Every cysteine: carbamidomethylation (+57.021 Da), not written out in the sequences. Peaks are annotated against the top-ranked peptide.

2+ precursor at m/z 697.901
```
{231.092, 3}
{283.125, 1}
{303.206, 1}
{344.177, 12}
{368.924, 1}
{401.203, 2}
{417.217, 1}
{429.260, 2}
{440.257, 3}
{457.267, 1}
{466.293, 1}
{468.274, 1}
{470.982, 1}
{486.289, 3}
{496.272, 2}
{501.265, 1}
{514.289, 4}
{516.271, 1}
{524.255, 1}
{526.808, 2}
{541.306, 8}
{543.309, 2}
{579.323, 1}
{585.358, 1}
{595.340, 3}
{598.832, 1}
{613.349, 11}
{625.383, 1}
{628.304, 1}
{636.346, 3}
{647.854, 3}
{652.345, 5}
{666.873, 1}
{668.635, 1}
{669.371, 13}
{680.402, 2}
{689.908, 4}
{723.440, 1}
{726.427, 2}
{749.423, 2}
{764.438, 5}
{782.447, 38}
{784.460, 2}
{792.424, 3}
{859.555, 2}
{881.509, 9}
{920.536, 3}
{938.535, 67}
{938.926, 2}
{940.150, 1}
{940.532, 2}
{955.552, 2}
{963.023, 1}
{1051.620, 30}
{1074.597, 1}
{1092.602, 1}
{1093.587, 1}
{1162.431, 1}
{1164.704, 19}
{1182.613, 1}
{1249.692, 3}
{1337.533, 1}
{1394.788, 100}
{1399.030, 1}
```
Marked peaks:
303.206 y3 +GVK
440.257 y4 +H
541.306 y5 +T
669.371 y6 +Q
782.447 y7 +L
881.509 y8 +V
938.535 y9 +G
1051.620 y10 +L
1164.704 y11 +I
231.092 b2 +TE
344.177 b3 +I
457.267 b4 +L
514.289 b5 +G
613.349 b6 +V
726.427 b7 +L
955.552 b9 +QT
1092.602 b10 +H
652.345 y6-NH3
764.438 y7-H2O
920.536 y9-H2O
496.272 b5-H2O
595.340 b6-H2O
1074.597 b10-H2O
486.289 a5
585.358 a6
1394.788 prec
Proposed sequence: TEILGVLQTHGVK - very strong
Monoisotopic mass: 1393.7929 Da
Matched intensity: 85%
Backbone bonds with an ion: 9 of 12
Protein: EF-hand domain-containing protein (PDIGIT_LOCUS3754, A0A9W4XMP6)
Location: 119-131
Organism: Periconia digitata

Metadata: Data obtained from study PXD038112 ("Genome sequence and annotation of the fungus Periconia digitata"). The sample originates from Periconia digitata. Experimental condition: strain: Y3 (CNCM I-4278); material: mycelium. Peptides were generated by digestion with trypsin. Acquired on timsTOF Pro.